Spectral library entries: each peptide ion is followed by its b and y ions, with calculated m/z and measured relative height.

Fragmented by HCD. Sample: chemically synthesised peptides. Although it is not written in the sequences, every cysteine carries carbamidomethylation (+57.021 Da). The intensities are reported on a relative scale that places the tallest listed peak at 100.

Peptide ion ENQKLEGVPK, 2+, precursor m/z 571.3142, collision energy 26
147.113 5 y1
244.093 4 b2
244.166 100 y2
372.151 2 b3
400.255 12 y4
449.771 4 y8 2+
506.793 13 y9 2+
529.298 10 y5
613.330 4 b5
642.382 16 y6
742.373 5 b6
770.477 13 y7
799.394 2 b7
898.463 32 b8

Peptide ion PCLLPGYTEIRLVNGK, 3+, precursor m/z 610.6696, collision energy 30
147.113 12 y1
204.134 6 y2
258.091 28 b2
318.177 5 y3
371.175 28 b3
400.261 3 y7 2+
484.259 11 b4
515.306 1 y9 2+
625.349 6 y11 2+
673.875 100 y12 2+
730.417 18 y13 2+
786.959 9 y14 2+
799.515 3 y7
801.396 3 b7
866.974 10 y15 2+
928.557 3 y8
1029.605 7 y9
1249.690 2 y11
1346.743 9 y12

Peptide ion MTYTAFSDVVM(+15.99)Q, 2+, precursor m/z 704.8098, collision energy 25
147.076 48 y1
233.095 9 b2
294.112 100 y2
393.180 28 y3
396.159 4 b3
492.249 7 y4
497.206 6 b4
568.244 7 b5
607.276 4 y5
694.308 21 y6
715.312 10 b6
841.376 19 y7
912.413 6 y8
917.371 11 b8
1013.461 9 y9
1016.439 18 b9
1115.508 10 b10
1176.524 4 y10
1262.543 6 b11

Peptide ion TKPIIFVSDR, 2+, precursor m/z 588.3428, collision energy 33
175.119 9 y1
230.150 23 b2
290.146 1 y2
312.161 1 y5 2+
327.203 1 b3
368.703 1 y6 2+
377.178 4 y3
440.287 1 b4
473.771 34 y8 2+
476.246 6 y4
537.819 3 y9 2+
553.371 1 b5
623.315 22 y5
736.399 35 y6
849.483 9 y7
946.536 100 y8

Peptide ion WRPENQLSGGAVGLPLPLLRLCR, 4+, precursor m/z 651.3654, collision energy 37
175.119 33 y1
342.167 20 b5 2+
343.188 14 b2
406.196 26 b6 2+
448.234 4 y3
462.738 7 b7 2+
464.281 20 y7 2+
563.275 6 b10 2+
569.350 80 y9 2+
625.892 14 y10 2+
654.403 100 y11 2+
683.326 24 b5
703.937 42 y12 2+
739.455 13 y13 2+
767.966 18 y14 2+
796.477 46 y15 2+
811.385 51 b6
839.993 84 y16 2+
896.535 17 y17 2+
924.469 19 b7
1125.544 7 b10
1137.693 11 y9
1196.581 6 b11

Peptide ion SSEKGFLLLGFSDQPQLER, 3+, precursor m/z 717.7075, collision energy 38
175.071 4 b2
175.119 42 y1
304.162 12 y2
321.682 12 y5 2+
417.246 15 y3
432.209 4 b4
489.230 5 b5
545.304 15 y4
636.299 14 b6
642.357 100 y5
749.383 31 b7
770.416 42 y6
862.467 32 b8
885.442 22 y7
972.474 35 y8
975.551 6 b9
1032.572 11 b10
1119.543 15 y9
1176.564 30 y10
1289.648 6 y11

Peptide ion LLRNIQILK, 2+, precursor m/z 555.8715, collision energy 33
147.113 81 y1
260.197 70 y2
305.705 6 b5 2+
369.735 38 b6 2+
373.281 7 y3
426.277 10 b7 2+
497.319 5 b4
610.404 19 b5
738.462 100 b6
851.546 74 b7
964.630 35 b8